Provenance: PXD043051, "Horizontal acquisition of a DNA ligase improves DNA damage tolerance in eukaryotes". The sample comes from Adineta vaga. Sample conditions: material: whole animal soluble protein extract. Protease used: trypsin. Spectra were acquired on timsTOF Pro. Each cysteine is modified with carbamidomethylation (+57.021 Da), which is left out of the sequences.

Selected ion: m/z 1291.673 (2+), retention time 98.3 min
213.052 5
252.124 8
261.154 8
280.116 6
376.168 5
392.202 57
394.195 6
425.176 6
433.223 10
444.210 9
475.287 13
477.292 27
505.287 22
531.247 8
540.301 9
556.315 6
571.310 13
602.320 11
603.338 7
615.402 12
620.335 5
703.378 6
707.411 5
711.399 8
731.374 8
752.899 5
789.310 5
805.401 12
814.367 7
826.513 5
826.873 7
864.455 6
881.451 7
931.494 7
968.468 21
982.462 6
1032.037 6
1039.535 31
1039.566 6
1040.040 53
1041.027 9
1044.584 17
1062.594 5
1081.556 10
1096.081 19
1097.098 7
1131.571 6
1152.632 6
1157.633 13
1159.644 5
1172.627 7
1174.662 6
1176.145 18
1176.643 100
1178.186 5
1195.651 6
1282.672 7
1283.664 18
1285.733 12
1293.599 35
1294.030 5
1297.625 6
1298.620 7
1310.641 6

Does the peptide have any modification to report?
No.

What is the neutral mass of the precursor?
Using (m/z − 1.00728) × 2, the mass is 2581.331 Da.

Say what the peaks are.
| m/z | ion |
|---|---|
| 261.154 | y2 |
| 475.287 | y4 |
| 805.401 | y7 |
| 968.468 | y8 |
| 1081.556 | y9 |
| 1297.625 | y11 |
| 1039.535 | y18^2+ |
| 1096.081 | y19^2+ |
| 1152.632 | y20^2+ |
| 392.202 | b3 |
| 505.287 | b4 |
| 731.374 | b6 |
| 931.494 | b8 |
| 1044.584 | b9 |
| 1172.627 | b10 |
| 1285.733 | b11 |
| 477.292 | a4 |
| 1282.672 | prec-18^2+ |
| 540.301 | int(PESII) |
| 1040.040 | y18^2+ isotope |
| 1298.620 | y11 isotope |

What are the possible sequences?
FMIIPESIIQLTDIYSNETINK (99%)

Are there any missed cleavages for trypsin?
No, none.

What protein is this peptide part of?
C3HC-type domain-containing protein (BJG266_LOCUS35007, A0A816AEK5, Adineta steineri), residues 110 to 131; the same sequence is also encoded elsewhere (other genes: 2).

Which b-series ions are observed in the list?
b3, b4, b6, b8, b9, b10 and b11.

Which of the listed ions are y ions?
y2, y4, y7, y8, y9, y11, y18, y19 and y20.